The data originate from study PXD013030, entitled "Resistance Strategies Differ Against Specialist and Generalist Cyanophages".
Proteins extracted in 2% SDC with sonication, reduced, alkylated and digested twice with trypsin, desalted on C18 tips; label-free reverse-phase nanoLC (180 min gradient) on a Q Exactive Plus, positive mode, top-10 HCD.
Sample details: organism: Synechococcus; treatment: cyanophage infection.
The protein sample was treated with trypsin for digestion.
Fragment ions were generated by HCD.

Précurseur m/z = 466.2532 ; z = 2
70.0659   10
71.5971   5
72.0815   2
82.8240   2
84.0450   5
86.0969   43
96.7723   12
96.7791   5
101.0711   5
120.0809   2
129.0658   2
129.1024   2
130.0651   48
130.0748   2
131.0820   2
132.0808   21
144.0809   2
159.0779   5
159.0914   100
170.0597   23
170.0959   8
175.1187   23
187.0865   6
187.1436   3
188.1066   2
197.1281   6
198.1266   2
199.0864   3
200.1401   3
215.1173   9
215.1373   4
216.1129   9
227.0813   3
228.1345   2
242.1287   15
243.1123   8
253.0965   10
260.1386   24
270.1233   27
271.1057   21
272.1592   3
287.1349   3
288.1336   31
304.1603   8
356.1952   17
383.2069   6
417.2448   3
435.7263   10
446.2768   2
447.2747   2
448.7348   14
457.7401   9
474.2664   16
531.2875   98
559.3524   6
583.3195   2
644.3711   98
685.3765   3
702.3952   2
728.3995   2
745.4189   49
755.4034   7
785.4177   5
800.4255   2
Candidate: WTIGGIER
Match confidence: 50%
Next best: WTLGGIER (confidence 50%)
I/L variants: identical fragment masses.
Observed mass: 930.492 Da
Interpreted peaks, taking the likeliest candidate:
70.0659   10 ?
71.5971   5 ?
72.0815   2 ?
82.8240   2 ?
84.0450   5 imm E-H2O
86.0969   43 imm L/I
96.7723   12 ?
96.7791   5 ?
101.0711   5 ?
120.0809   2 ?
129.0658   2 ?
129.1024   2 ?
130.0651   48 ?
130.0748   2 ?
131.0820   2 ?
132.0808   21 ?
144.0809   2 ?
159.0779   5 ?
159.0914   100 imm W
170.0597   23 ?
170.0959   8 ?
175.1187   23 y1
187.0865   6 ?
187.1436   3 int. TI-CO
188.1066   2 ?
197.1281   6 int. TI-H2O
198.1266   2 ?
199.0864   3 ?
200.1401   3 ?
215.1173   9 ?
215.1373   4 int. TI
216.1129   9 ?
227.0813   3 ?
228.1345   2 int. IGG
242.1287   15 ?
243.1123   8 ?
253.0965   10 ?
260.1386   24 a2
270.1233   27 b2-H2O
271.1057   21 ?
272.1592   3 int. TIG
287.1349   3 y2-NH3
288.1336   31 b2
304.1603   8 y2
356.1952   17 ?
383.2069   6 b3-H2O
417.2448   3 y3
435.7263   10 ?
446.2768   2 ?
447.2747   2 ?
448.7348   14 ?
457.7401   9 precursor-NH3^2+
474.2664   16 y4
531.2875   98 y5
559.3524   6 ?
583.3195   2 ?
644.3711   98 y6
685.3765   3 ?
702.3952   2 ?
728.3995   2 y7-NH3
745.4189   49 y7
755.4034   7 ?
785.4177   5 ?
800.4255   2 ?